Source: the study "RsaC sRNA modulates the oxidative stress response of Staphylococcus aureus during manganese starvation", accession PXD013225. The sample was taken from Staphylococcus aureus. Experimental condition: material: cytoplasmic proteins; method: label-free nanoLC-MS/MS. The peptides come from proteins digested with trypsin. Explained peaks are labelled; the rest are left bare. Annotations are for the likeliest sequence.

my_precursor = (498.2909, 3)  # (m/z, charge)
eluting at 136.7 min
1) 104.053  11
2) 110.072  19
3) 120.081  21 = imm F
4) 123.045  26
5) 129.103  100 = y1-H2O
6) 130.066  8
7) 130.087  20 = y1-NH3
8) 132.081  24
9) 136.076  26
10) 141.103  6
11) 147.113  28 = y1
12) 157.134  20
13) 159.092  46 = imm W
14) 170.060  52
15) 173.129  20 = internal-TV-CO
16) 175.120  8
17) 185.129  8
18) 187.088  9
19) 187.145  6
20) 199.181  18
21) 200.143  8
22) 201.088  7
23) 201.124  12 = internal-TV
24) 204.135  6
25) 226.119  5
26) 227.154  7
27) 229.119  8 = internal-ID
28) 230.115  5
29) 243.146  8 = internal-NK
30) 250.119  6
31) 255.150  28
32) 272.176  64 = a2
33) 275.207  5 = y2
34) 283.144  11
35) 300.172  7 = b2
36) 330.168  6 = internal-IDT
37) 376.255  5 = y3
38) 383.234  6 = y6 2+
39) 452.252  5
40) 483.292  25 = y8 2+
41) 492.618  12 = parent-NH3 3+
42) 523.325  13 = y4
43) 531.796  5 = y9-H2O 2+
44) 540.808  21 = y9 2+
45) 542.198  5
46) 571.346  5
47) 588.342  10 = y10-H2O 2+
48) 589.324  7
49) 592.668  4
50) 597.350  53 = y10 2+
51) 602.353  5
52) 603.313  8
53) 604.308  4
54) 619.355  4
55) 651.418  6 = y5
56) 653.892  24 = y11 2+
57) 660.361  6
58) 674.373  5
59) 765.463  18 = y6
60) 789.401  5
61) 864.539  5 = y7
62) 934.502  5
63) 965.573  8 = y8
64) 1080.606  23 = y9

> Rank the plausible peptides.
WIIDTVNKFTKK (prob. 99%)